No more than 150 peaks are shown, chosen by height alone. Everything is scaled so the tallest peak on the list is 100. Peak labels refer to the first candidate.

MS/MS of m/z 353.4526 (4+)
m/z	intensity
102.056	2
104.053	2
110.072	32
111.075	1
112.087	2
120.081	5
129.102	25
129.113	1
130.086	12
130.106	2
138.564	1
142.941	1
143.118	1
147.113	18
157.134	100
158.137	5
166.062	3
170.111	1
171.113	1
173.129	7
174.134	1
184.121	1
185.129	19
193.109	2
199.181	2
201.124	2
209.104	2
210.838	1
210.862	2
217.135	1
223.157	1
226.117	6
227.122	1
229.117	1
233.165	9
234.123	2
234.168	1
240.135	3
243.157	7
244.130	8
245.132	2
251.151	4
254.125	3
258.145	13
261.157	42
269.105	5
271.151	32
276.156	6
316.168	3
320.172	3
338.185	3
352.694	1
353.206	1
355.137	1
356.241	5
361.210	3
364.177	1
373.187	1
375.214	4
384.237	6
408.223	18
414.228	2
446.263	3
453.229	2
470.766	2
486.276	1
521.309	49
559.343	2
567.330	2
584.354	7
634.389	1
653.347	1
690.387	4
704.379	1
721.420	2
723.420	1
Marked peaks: 147.113 y1 +K | 276.156 y2 +E | 446.263 y4 +AV | 559.343 y5 +L | 690.387 y6 +M | 414.228 y7++ +H | 470.766 y8++ +I | 271.151 b2 +RN | 384.237 b3 +I | 584.354 b5 +SI | 721.420 b6 +H | 361.210 b6++ | 129.102 y1-H2O | 130.086 y1-NH3 | 258.145 y2-H2O | 254.125 b2-NH3 | 567.330 b5-NH3 | 704.379 b6-NH3 | 129.113 a1 | 243.157 a2 | 356.241 a3 | 316.168 int(MLA) | 320.172 int(SIH-H2O) | 338.185 int(SIH) | 453.229 int(HMLA) | 102.056 immonium E | 104.053 immonium M | 110.072 immonium H | 112.087 immonium R-NH3 | 111.075 immonium H M+1 | 130.106 y1-H2O M+1
First choice: RNISIHMLAVEK, probability 99%
Elemental formula: C61H107N19O17S; Precursor error: -0.0 ppm; Matched intensity: 39%; Bonds covered: 9 of 11; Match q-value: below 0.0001; Stretches of unproven order: R1-N2, A9-V10

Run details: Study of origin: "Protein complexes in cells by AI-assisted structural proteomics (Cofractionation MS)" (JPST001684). Organism(s): Bacillus subtilis subsp. subtilis str. 168. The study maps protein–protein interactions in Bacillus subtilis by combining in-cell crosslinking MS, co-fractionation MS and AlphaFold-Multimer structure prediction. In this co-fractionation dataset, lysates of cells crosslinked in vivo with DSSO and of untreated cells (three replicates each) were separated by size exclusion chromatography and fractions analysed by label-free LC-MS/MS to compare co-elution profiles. Conditions of this sample: strain: 168. The proteins were cleaved with trypsin. Data acquired on Q Exactive.